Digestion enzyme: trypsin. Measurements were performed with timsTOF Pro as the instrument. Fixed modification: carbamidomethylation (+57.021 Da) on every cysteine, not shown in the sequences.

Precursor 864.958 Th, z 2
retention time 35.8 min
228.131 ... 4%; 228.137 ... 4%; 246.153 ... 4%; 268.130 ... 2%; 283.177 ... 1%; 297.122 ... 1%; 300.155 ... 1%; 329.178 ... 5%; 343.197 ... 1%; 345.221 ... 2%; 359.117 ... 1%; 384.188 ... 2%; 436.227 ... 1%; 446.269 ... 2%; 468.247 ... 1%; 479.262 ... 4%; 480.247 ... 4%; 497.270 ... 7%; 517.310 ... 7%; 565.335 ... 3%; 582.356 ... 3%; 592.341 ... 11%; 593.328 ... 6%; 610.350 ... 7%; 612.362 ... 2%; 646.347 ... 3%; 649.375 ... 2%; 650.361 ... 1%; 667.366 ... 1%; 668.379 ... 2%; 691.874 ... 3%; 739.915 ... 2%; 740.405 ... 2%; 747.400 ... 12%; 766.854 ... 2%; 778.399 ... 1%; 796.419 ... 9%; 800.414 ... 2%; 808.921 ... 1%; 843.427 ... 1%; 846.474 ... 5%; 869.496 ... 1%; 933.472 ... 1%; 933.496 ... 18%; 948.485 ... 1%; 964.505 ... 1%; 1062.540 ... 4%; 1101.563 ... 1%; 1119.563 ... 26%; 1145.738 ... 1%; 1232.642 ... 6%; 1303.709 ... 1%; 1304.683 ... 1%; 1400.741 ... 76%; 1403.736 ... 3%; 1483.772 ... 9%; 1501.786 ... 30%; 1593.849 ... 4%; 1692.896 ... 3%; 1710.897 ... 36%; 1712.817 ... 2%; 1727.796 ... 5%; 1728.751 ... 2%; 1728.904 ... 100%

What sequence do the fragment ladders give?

Precursor record: m/z 864.958 | charge 2+ | neutral mass 1727.901 Da.

Take water plus a proton (19.018) as the start and read the y series from the C-terminus:
y2 246.153: +227.135 = maybe A + R, or L/I + N, or Q + V; order not shown
y3 345.221: +99.068 = V
y4 446.269: +101.048 = T
y5 517.310: +71.041 = A
y6 646.347: +129.037 = E
y7 747.400: +101.053 = T
y8 846.474: +99.074 = V
y9 933.496: +87.022 = S
y10 1062.540: +129.044 = E
y11 1119.563: +57.023 = G
y12 1232.642: +113.079 = L/I
y14 1400.741: +168.099 = maybe A + P; order not shown
y15 1501.786: +101.045 = T
Subtract the last y ion from the whole peptide (MH+): 227.12 = maybe A + R, or L/I + N, or Q + V; order not shown

For the b series, read from the N-terminus and start from a proton (1.007):
b2 228.137: +227.130 = maybe A + R, or L/I + N, or Q + V; order not shown
b3 329.178: +101.041 = T
b5 497.270: +168.092 = maybe A + P; order not shown
b6 610.350: +113.080 = L/I
b7 667.366: +57.016 = G
b8 796.419: +129.053 = E
b 1483.772: +687.353 = residues not identified by this step
From the final b ion to the full peptide (MH+, water subtracted): 227.13 = maybe A + R, or L/I + N, or Q + V; order not shown

These singly charged ions give only part of the sequence: {227.130}T{168.092}LGESVTEATV{227.135}. Each L may be isoleucine.

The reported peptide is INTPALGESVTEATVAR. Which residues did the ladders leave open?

227.130 Da is IN, whose residues add up to 227.127.
168.092 Da is PA, whose residues add up to 168.090.
227.135 Da is AR, whose residues add up to 227.138.
Total: 1727.905 Da calculated, 1727.901 Da from the precursor.

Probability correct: 0.99
Ions assigned: 1728.904 -> precursor+, 1400.741 -> y14+, 1501.786 -> y15+, 1119.563 -> y11+, 933.496 -> y9+, 747.400 -> y7+, 592.341 -> b6-H2O+, 796.419 -> b8+, 1483.772 -> b15+, 517.310 -> y5+, 497.270 -> b5+, 610.350 -> b6+, 1232.642 -> y12+, 593.328 -> b6-NH3+, 329.178 -> b3+, 846.474 -> y8+, 479.262 -> b5-H2O+, 246.153 -> y2+, 1062.540 -> y10+, 228.137 -> b2+, 480.247 -> b5-NH3+, 646.347 -> y6+, 691.874 -> y14-H2O++, 582.356 -> a6+, 446.269 -> y4+, 384.188 -> int(NTPA), 649.375 -> b7-H2O+, 345.221 -> y3+, 667.366 -> b7+, 650.361 -> b7-NH3+, 778.399 -> b8-H2O+, 964.505 -> b10-H2O+, 468.247 -> int(PALGE), 343.197 -> int(ATVA), 1303.709 -> y13+, 300.155 -> int(LGE), 1101.563 -> y11-H2O+